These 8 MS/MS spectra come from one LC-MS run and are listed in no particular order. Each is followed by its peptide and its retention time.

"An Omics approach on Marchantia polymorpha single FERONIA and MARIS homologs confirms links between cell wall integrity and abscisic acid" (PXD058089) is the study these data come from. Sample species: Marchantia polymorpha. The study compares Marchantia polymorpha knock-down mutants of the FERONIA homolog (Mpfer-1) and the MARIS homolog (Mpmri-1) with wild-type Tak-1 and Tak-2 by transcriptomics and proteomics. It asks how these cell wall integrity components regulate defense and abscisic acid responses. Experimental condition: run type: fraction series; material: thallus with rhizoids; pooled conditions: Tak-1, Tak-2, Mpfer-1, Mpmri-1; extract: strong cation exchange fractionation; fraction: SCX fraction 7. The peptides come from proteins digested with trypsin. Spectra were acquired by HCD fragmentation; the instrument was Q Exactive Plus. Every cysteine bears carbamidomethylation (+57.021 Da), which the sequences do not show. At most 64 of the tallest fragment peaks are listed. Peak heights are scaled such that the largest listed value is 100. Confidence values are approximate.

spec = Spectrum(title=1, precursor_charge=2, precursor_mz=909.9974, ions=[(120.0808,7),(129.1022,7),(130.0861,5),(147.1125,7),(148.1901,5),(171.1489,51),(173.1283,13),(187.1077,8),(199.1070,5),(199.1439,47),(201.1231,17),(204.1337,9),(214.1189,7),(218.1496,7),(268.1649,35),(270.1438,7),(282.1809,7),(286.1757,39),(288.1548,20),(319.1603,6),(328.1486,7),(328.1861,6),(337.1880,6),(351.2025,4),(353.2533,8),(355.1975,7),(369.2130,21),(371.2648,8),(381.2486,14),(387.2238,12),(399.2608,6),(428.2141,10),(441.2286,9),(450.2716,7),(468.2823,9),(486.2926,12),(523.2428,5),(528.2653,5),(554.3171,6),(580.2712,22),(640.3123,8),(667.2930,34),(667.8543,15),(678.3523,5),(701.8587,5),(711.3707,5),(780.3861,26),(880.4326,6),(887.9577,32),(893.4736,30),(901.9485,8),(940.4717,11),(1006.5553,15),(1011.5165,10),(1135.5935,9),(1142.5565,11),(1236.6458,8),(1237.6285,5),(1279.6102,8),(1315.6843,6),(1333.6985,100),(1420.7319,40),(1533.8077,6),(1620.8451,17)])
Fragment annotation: 120.08 = immonium F | 129.10 = y1-H2O | 130.09 = y1-NH3 | 147.11 = y1 | 171.15 = a2 | 173.13 = int. SL-CO | 187.11 = y2-NH3 | 199.11 = int. PT | 199.14 = b2 | 201.12 = int. SL | 204.13 = y2 | 268.16 = b3-H2O | 270.14 = int. SLS-H2O | 286.18 = b3 | 288.15 = int. SLS | 319.16 = y3 | 328.15 = int. PTE | 371.26 = a4 | 381.25 = b4-H2O | 387.22 = int. VSLS | 399.26 = b4 | 468.28 = b5-H2O | 486.29 = b5 | 554.32 = int. PTEIL | 580.27 = y6 | 701.86 = y14-H2O++ | 780.39 = y8 | 893.47 = y9 | 1006.56 = y10 | 1135.59 = y11 | 1236.65 = y12 | 1315.68 = y13-H2O | 1333.70 = y13 | 1420.73 = y14 | 1533.81 = y15 | 1620.85 = y16
Best hit: VVSLSPTEILLSGGFDGK
ID confidence: 99%
Recorded at 92.2 min

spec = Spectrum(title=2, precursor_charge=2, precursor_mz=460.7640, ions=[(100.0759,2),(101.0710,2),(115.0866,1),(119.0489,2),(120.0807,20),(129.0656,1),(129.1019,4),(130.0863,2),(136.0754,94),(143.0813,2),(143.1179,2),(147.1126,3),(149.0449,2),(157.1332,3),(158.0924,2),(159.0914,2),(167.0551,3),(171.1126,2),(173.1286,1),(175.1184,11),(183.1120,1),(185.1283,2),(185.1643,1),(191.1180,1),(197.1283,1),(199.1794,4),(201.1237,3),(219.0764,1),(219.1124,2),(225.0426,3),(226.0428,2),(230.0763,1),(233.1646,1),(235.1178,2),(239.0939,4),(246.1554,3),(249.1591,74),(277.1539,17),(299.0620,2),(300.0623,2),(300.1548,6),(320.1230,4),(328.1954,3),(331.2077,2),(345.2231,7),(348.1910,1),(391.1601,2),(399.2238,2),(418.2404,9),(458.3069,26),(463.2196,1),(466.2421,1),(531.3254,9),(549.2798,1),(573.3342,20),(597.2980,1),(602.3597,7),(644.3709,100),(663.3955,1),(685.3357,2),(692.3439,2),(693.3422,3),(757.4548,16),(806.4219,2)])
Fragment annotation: 136.08 = immonium Y | 143.12 = int. VA-CO | 157.13 = int. LA-CO | 158.09 = y1-NH3 | 171.11 = int. VA | 175.12 = y1 | 185.13 = int. LA | 246.16 = y2 | 249.16 = a2 | 277.15 = b2 | 300.15 = int. LAD | 328.20 = y3-NH3 | 345.22 = y3 | 348.19 = b3 | 399.22 = int. ADIV | 458.31 = y4 | 463.22 = b4 | 573.33 = y5 | 644.37 = y6 | 757.45 = y7
Best hit: YLADIVAR
ID confidence: 99%
Looks chimeric with: GDFAISVGR, 2+, precursor 461.24. Ions: 320.12 = b3 | 331.21 = y3 | 391.16 = b4 | 418.24 = y4 | 531.33 = y5 | 602.36 = y6
Recorded at 57.9 min

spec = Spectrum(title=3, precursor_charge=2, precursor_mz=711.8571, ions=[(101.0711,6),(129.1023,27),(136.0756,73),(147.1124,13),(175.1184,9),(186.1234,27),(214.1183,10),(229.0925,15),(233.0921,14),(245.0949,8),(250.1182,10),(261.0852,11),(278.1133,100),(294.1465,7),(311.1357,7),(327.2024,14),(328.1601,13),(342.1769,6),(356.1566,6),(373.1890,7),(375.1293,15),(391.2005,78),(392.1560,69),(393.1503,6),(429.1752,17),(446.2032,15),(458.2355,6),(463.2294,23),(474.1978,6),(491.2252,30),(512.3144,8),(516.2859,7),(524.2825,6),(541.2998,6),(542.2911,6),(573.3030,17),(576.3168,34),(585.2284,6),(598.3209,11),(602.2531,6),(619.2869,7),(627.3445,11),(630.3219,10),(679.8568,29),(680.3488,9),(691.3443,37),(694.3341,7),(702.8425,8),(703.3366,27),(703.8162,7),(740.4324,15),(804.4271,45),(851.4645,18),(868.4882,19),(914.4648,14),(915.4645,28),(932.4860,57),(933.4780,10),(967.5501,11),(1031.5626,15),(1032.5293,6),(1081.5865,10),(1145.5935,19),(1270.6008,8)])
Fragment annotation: 101.07 = immonium Q | 129.10 = y1-H2O | 136.08 = immonium Y | 147.11 = y1 | 186.12 = int. GK | 214.12 = int. NV | 229.09 = int. NN | 245.09 = int. PM[Oxidation] | 250.12 = a2 | 261.09 = b2-NH3 | 278.11 = b2 | 294.15 = y2 | 327.20 = y3-CH4SO | 328.16 = int. NNV | 342.18 = int. NVQ | 373.19 = y3-H2O | 375.13 = b3-NH3 | 391.20 = y3 | 392.16 = b3 | 458.24 = y8-NH3++ | 463.23 = a4 | 474.20 = b4-NH3 | 491.23 = b4 | 516.29 = y9++ | 541.30 = y10-CH4SO++ | 573.30 = y10++ | 576.32 = y5 | 598.32 = y11-CH4SO++ | 602.25 = b5-NH3 | 619.29 = b5 | 627.34 = y6-CH4SO | 630.32 = y11++ | 679.86 = p-CH4SO++ | 691.34 = y6 | 702.84 = p-H2O++ | 703.34 = p-NH3++ | 740.43 = y7-CH4SO | 804.43 = y7 | 868.49 = y8-CH4SO | 914.46 = y8-H2O | 915.46 = y8-NH3 | 932.49 = y8 | 967.55 = y9-CH4SO | 1031.56 = y9 | 1145.59 = y10
Best hit: YNNVQLDGKPM[Oxidation]K
ID confidence: 99%
Recorded at 27.3 min

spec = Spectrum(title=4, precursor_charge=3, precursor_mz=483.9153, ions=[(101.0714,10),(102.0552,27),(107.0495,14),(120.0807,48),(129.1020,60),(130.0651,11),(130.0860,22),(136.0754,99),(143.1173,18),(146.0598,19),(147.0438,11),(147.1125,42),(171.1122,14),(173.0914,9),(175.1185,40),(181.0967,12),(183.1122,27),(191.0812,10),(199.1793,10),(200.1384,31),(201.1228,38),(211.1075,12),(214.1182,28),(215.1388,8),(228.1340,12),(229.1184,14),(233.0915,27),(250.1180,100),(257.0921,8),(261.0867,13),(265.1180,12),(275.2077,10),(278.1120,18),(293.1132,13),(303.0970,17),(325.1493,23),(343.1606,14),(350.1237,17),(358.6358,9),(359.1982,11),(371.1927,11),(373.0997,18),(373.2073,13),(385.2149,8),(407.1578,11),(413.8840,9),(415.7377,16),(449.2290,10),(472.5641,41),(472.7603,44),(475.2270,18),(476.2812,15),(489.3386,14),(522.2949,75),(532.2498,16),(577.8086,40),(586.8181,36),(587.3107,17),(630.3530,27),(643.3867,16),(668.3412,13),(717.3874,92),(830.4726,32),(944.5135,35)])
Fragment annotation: 102.06 = immonium E | 129.10 = y1-H2O | 130.09 = y1-NH3 | 136.08 = immonium Y | 147.11 = y1 | 183.11 = int. LS-H2O | 200.14 = int. NL-CO | 201.12 = int. LS | 211.11 = int. EV-H2O | 214.12 = int. VN | 228.13 = int. NL | 229.12 = int. EV | 250.12 = a2 | 261.09 = b2-NH3 | 265.12 = int. YE-CO | 278.11 = b2 | 293.11 = int. YE | 325.15 = int. EVN-H2O | 343.16 = int. EVN | 359.20 = y6++ | 373.21 = y3 | 407.16 = b3 | 415.74 = y7++ | 472.76 = y8++ | 522.29 = y9++ | 577.81 = y10-H2O++ | 586.82 = y10++ | 630.35 = y5 | 668.34 = y11++ | 717.39 = y6 | 830.47 = y7 | 944.51 = y8
Best hit: NYEVNLSTRPEK
ID confidence: 99%
Recorded at 43.4 min

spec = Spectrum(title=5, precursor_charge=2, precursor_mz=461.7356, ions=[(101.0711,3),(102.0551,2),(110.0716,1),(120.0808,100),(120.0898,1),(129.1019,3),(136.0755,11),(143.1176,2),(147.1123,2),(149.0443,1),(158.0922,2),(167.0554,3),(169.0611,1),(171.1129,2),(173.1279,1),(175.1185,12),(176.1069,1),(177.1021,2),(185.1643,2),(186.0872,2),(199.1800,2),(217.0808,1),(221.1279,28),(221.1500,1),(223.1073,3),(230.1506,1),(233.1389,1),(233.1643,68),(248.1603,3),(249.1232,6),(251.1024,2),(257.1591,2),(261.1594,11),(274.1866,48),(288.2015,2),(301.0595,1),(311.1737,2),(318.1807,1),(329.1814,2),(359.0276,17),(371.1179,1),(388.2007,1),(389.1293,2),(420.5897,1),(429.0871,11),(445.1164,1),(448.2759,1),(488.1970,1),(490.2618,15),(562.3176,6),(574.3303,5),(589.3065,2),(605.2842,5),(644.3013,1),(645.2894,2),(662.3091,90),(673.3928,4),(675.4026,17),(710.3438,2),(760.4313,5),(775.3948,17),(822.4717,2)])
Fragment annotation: 120.08 = immonium F | 143.12 = int. LG-CO | 158.09 = y1-NH3 | 171.11 = int. LG | 175.12 = y1 | 217.08 = int. DT | 233.16 = a2 | 257.16 = y2-NH3 | 261.16 = b2 | 274.19 = y2 | 318.18 = b3 | 388.20 = y7++ | 389.13 = int. GDTD | 490.26 = y4 | 605.28 = y5 | 644.30 = y6-H2O | 662.31 = y6 | 775.39 = y7
Best hit: FLGDTDVR
ID confidence: 99%
Looks chimeric with: TFINTVTK, 2+, precursor 462.26. Ions: 147.11 = y1 | 248.16 = y2 | 249.12 = b2 | 448.28 = y4 | 562.32 = y5 | 675.40 = y6 | 822.47 = y7
Recorded at 44.1 min

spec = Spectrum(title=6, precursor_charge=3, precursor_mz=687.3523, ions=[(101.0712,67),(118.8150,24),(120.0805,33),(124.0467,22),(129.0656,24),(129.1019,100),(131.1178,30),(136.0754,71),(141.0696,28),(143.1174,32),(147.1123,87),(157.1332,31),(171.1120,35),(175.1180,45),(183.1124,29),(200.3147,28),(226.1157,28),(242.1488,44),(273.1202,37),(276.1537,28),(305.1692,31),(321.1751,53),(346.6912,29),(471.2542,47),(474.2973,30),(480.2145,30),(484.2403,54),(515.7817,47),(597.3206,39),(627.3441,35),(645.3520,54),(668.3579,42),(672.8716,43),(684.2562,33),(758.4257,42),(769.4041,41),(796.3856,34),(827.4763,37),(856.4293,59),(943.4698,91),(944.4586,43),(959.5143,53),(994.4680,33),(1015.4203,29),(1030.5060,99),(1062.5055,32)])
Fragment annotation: 101.07 = immonium Q | 129.10 = y1-H2O | 136.08 = immonium Y | 147.11 = y1 | 273.12 = int. SNA | 321.18 = y3 | 471.25 = b9-H2O++ | 484.24 = y4 | 515.78 = b10++ | 597.32 = y5 | 627.34 = b6-H2O | 645.35 = b6 | 668.36 = y6 | 769.40 = y7 | 856.43 = y8 | 943.47 = y9 | 959.51 = b9 | 1030.51 = y10
Best hit: KSVQTTISNASSSTALYSSK
ID confidence: 99%
Recorded at 51.9 min

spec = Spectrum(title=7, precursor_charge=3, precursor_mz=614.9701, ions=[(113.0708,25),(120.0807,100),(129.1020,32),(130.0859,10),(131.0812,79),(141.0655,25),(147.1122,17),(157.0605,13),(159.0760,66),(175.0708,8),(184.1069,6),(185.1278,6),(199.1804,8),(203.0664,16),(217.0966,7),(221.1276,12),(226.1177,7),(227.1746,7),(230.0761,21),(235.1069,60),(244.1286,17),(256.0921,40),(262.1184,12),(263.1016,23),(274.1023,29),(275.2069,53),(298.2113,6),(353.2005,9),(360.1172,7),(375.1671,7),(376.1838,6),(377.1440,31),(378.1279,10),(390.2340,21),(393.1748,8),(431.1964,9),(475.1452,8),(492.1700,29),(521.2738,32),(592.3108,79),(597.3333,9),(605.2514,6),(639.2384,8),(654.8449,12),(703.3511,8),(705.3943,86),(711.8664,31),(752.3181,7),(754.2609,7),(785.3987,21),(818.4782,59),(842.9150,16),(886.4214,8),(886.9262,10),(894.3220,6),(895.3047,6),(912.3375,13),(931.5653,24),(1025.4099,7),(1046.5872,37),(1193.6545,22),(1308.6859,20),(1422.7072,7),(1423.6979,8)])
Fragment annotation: 120.08 = immonium F | 129.10 = y1-H2O | 130.09 = y1-NH3 | 131.08 = a2 | 141.07 = b2-H2O | 147.11 = y1 | 159.08 = b2 | 175.07 = int. SD-CO | 185.13 = int. LA | 199.18 = int. II-CO | 203.07 = int. SD | 227.17 = int. II | 230.08 = int. ND | 235.11 = int. DF-CO | 244.13 = int. DK | 256.09 = b3-H2O | 262.12 = int. FN | 263.10 = int. DF | 274.10 = b3 | 275.21 = y2 | 298.21 = int. ILA | 353.20 = y6++ | 375.17 = int. MDK | 376.18 = int. FDI | 377.14 = int. DFN | 378.13 = int. DFD | 390.23 = y3 | 431.20 = int. LAMD | 492.17 = int. DFND | 521.27 = y4 | 592.31 = y5 | 597.33 = y10++ | 654.84 = y11++ | 703.35 = y12-NH3++ | 705.39 = y6 | 711.87 = y12++ | 785.40 = y13++ | 818.48 = y7 | 842.92 = y14++ | 886.42 = y15++ | 886.93 = y15++ isotope | 894.32 = b8-H2O | 895.30 = b8-NH3 | 912.34 = b8 | 931.57 = y8 | 1025.41 = b9 | 1046.59 = y9 | 1193.65 = y10 | 1308.69 = y11
Best hit: ASDFNDFDIILAMDKK
ID confidence: 99%
Recorded at 87.8 min

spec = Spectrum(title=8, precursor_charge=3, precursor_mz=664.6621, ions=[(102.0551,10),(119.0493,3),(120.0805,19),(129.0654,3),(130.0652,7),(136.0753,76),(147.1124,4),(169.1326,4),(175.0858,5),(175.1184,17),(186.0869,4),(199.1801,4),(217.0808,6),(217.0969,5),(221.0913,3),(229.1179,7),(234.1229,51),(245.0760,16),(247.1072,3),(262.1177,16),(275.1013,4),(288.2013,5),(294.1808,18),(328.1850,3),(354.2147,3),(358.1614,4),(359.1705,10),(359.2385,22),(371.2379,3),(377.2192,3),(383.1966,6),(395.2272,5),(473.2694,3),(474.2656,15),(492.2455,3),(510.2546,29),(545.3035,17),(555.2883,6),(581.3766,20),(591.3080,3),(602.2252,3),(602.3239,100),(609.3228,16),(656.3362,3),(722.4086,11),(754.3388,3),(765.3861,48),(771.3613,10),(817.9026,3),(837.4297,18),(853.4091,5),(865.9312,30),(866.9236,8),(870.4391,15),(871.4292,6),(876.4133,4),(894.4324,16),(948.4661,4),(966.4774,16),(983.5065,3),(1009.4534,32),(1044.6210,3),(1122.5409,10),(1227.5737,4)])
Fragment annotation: 102.06 = immonium E | 120.08 = immonium F | 129.07 = int. GA | 136.08 = immonium Y | 175.12 = y1 | 217.08 = int. TD | 221.09 = int. YG | 229.12 = int. LD | 234.12 = a2 | 245.08 = int. DE | 262.12 = b2 | 288.20 = y2 | 294.18 = int. PPV | 328.19 = int. DVL | 358.16 = int. LDE | 359.17 = b3 | 359.24 = y3 | 383.20 = y7++ | 395.23 = int. PPVT | 474.27 = y4 | 510.25 = int. PPVTD | 545.30 = y5 | 555.29 = b5 | 602.32 = y6 | 609.32 = int. PPVTDV | 656.34 = b6 | 754.34 = b7-NH3 | 765.39 = y7 | 771.36 = b7 | 853.41 = b8-NH3 | 865.93 = y16++ | 870.44 = b8 | 876.41 = y8-H2O | 894.43 = y8 | 983.51 = b9 | 1009.45 = y9 | 1122.54 = y10 | 1227.57 = b11
Best hit: NFPPVTDVLDEYGADALR
ID confidence: 99%
Recorded at 93.4 min